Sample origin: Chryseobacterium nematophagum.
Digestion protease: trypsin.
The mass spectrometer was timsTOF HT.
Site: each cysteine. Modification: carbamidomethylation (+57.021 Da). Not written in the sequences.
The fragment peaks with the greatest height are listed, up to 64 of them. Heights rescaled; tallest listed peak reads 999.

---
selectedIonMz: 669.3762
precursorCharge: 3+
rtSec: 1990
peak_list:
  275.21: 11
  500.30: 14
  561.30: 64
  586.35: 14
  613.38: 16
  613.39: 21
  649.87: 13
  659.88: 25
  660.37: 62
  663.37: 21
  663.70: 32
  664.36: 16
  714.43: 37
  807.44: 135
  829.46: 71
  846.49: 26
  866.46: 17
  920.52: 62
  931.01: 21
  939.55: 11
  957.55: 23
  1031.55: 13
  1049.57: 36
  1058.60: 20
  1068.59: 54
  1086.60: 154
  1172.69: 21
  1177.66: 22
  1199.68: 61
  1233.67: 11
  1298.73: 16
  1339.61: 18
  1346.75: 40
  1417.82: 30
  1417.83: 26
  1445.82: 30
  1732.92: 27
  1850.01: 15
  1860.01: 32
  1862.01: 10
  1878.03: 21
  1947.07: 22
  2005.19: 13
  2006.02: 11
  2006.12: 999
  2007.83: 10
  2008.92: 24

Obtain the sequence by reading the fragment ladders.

The precursor's neutral mass is 2005.107 Da, given m/z 669.3762 and charge 3+.

y-ion series, C-terminus onward, starting at 19.018 (water plus a proton):
y2 275.21: +256.19 = maybe K + K
y? 561.30: +286.09 = a gap (residues unknown)
y? 660.37: +99.07 = V
y? 807.44: +147.07 = F
y? 920.52: +113.08 = L/I
y? 1049.57: +129.05 = E
y? 1177.66: +128.09 = K
y? 1850.01: +672.35 = a gap (residues unknown)
End of the y ladder to MH+: 156.10 = R

b fragments, read from the N-terminus, starting with one proton (1.007):
b? 500.30: +499.29 = a gap (residues unknown)
b? 613.38: +113.08 = L/I
b? 714.43: +101.05 = T
b? 829.46: +115.03 = D
b? 957.55: +128.09 = K
b? 1086.60: +129.05 = E
b? 1199.68: +113.08 = L/I
b? 1346.75: +147.07 = F
b? 1445.82: +99.07 = V
b? 1860.01: +414.19 = a gap (residues unknown)
Beyond the last b ion, up to the whole peptide (MH+, less water): 128.09 = K

From b 500.30, y 1850.01 and the neutral mass: 343.19 = a gap (residues unknown)
From b 1860.01, y 275.21 and the neutral mass: 128.10 = K

So far the sequence reads R[343.19 Da]LTDKELFV[286.09 Da]KK, with masses in place of the unread parts. Leu and Ile weigh the same, so both are written L.

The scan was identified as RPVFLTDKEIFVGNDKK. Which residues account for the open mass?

343.19 Da is PVF, whose residues add up to 343.190.
286.09 Da is GND, whose residues add up to 286.091.
Its calculated mass is 2005.100 Da, and the precursor gives 2005.107.

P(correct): 99%
Marked peaks: 2006.12 [precursor], 1086.60 [b9], 807.44 [y7], 829.46 [b7], 561.30 [y5], 920.52 [y8], 660.37 [y6], 1199.68 [b10], 1068.59 [b9-H2O], 1346.75 [b11], 714.43 [b6], 1049.57 [y9], 663.70 [precursor-NH3+++], 1860.01 [b16], 1445.82 [b12], 1417.82 [a12], 957.55 [b8], 1177.66 [y10], 663.37 [precursor-H2O+++], 1058.60 [a9], 866.46 [b15++], 613.38 [b5], 1850.01 [y16], 500.30 [b4], 1031.55 [y9-H2O], 275.21 [y2], 939.55 [b8-H2O]